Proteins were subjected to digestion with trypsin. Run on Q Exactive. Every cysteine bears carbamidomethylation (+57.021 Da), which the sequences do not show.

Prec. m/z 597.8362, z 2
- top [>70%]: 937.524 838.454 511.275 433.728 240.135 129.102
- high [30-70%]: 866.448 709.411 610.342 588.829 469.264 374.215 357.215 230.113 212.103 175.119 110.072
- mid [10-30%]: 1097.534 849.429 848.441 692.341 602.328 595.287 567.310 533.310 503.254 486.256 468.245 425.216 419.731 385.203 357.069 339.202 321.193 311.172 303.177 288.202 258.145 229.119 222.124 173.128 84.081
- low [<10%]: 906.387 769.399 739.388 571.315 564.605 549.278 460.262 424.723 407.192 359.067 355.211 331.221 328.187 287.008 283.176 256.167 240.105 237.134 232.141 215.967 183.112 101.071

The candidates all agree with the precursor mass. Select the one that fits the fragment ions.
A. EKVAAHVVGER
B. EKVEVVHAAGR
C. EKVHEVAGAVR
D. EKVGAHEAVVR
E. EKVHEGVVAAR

B; EKVEVVHAAGR. For the b and y ions, the match counts are 8 for A, 16 for B, 8 for C, 8 for D and 8 for E.

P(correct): 0.99
What each peak is: 84.081: imm(K-NH3), 110.072: imm(H), 175.119: y1, 229.119: internal-VE, 232.141: y2, 237.134: internal-VH, 240.135: b2-H2O, 258.145: b2, 303.177: y3, 328.187: internal-VEV, 339.202: b3-H2O, 355.211: y7++, 357.215: b3, 374.215: y4, 419.731: y8++, 460.262: y9-H2O++, 468.245: b4-H2O, 469.264: y9++, 486.256: b4, 511.275: y5, 533.310: y10++, 567.310: b5-H2O, 588.829: parent-H2O++, 610.342: y6, 709.411: y7, 838.454: y8, 937.524: y9